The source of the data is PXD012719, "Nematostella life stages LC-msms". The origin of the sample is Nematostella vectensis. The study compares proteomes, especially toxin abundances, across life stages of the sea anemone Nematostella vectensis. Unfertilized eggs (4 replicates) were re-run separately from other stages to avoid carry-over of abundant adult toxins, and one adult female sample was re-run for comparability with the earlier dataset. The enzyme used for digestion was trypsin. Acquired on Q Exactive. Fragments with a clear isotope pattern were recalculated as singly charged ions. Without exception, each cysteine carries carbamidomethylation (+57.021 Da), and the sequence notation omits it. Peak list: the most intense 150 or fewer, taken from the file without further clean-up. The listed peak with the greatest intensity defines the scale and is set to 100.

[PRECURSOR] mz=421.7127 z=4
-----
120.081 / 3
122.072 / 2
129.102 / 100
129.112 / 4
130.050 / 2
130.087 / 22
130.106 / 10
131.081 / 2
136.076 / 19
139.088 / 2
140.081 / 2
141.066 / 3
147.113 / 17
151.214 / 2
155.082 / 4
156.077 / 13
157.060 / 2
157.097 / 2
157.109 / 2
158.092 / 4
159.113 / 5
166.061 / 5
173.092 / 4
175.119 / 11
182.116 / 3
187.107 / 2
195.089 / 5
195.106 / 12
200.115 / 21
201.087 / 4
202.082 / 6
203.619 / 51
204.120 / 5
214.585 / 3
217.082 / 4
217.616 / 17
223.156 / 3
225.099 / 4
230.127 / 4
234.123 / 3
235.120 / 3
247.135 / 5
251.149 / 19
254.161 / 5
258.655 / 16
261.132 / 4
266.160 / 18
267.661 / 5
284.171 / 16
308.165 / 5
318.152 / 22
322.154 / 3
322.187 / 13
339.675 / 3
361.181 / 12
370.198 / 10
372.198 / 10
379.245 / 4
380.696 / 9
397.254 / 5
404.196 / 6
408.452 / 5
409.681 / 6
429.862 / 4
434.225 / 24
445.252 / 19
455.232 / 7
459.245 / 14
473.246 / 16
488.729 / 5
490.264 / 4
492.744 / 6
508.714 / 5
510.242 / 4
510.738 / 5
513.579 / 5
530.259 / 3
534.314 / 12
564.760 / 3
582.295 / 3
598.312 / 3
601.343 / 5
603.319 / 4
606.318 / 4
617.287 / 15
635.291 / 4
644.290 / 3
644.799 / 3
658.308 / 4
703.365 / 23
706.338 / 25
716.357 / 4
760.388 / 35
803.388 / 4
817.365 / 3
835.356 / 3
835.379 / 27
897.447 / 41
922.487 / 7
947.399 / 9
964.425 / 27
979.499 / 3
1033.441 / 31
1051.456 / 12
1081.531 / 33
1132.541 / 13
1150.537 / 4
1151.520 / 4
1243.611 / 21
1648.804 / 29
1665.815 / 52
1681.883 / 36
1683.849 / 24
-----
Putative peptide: [Carbamyl]-RPHSNAEESVHLHK
How sure: high
Calculated monoisotopic mass: 1682.8237 Da
Mass error: -1.2 ppm
Explained intensity: 37%
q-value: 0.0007
Protein: Calponin-homology (CH) domain-containing protein (NEMVEDRAFT_v1g239614, A7RNL3)
Protein positions: 2278-2291
Taxon: Nematostella vectensis
Observed mass: 1682.822 Da
Peak assignments: 129.102 [y1-H2O], 129.112 [R immonium], 130.087 [y1-NH3], 140.081 [b2-H2O++], 147.113 [y1], 200.115 [b1], 217.616 [b3++], 261.132 [b4++], 266.160 [y2-H2O], 267.661 [y4++], 284.171 [y2], 318.152 [b5++], 379.245 [y3-H2O], 397.254 [y3], 409.681 [b7-NH3++], 429.862 [b11+++], 434.225 [b3], 534.314 [y4], 582.295 [y10++], 617.287 [b5-H2O], 635.291 [b5], 644.290 [b11++], 706.338 [b6], 817.365 [b7-H2O], 835.379 [b7], 947.399 [b8-NH3], 964.425 [b8], 1033.441 [b9-H2O], 1051.456 [b9], 1150.537 [b10]